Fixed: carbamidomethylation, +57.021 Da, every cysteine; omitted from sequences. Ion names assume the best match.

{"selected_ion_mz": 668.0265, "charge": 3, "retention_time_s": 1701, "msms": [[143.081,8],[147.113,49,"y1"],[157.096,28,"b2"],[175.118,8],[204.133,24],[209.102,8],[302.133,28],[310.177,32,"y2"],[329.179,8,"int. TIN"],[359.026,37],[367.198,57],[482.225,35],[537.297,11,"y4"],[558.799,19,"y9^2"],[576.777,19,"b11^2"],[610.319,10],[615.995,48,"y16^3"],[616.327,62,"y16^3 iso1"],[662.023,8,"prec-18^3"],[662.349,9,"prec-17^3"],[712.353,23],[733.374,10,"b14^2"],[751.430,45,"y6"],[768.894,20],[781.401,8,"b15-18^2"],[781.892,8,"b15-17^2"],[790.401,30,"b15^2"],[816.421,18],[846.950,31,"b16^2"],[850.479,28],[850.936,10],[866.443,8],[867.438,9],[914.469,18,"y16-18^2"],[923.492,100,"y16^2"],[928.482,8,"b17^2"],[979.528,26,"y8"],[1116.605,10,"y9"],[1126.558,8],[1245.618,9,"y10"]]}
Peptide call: GVGGTEKKEHEVTINLYK
Confidence: near certain, 99%
Mods: none
Mass error: +2.3 ppm
Explained intensity: 64%
Cleavages seen: 10 of 17
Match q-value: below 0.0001
Protein: CS domain-containing protein (100114871, A0A7M7QHC0)
Location: 47-64
Precursor neutral mass: 2001.058 Da

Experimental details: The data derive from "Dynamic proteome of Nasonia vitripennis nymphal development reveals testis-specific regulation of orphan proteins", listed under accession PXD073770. Sample species: Nasonia vitripennis. Proteolysis was carried out with trypsin. Instrument: Q Exactive HF.